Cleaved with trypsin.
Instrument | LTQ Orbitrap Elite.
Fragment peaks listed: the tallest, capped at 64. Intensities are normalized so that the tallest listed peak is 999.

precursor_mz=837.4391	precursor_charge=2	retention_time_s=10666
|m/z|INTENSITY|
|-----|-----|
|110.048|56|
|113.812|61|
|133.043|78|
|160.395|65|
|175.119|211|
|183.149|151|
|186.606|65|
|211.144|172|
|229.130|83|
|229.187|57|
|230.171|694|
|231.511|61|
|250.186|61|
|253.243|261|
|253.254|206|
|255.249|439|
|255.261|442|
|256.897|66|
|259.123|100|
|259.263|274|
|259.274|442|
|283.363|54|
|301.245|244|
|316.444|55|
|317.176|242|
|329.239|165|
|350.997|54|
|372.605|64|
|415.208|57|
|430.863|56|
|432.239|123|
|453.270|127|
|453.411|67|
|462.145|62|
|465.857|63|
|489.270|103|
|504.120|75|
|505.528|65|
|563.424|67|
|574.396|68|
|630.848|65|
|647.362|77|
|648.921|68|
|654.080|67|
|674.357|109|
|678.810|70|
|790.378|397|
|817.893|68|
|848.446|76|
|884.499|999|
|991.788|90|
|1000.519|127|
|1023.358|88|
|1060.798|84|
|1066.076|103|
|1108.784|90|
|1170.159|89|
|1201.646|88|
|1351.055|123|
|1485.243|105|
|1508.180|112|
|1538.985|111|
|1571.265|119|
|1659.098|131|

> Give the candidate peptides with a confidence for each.
[TMT6plex]-VC[Carbamidomethyl]WDPILEWAR
Estimated confidence: 0.99
Other possibilities: none close

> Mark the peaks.
133.043 [immonium C(cam)]; 175.119 [y1]; 229.130 [y2-NH3]; 230.171 [intact tag]; 301.245 [a1]; 329.239 [b1]; 415.208 [y3-NH3]; 432.239 [y3]; 453.270 [internal-PILE]; 462.145 [internal-C[Carbamidomethyl]WD]; 489.270 [b2]; 647.362 [a3]; 674.357 [y5]; 790.378 [b4]; 884.499 [y7]; 1000.519 [b6]

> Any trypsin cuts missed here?
Zero missed sites.

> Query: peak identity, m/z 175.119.
The peak at m/z 175.119 is y1: the last residue (R), charge 1+.

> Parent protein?
ATP synthase mitochondrial F1 complex assembly factor 2 (MGAL_10B018801, A0A8B6DKB7), residues 145 to 155.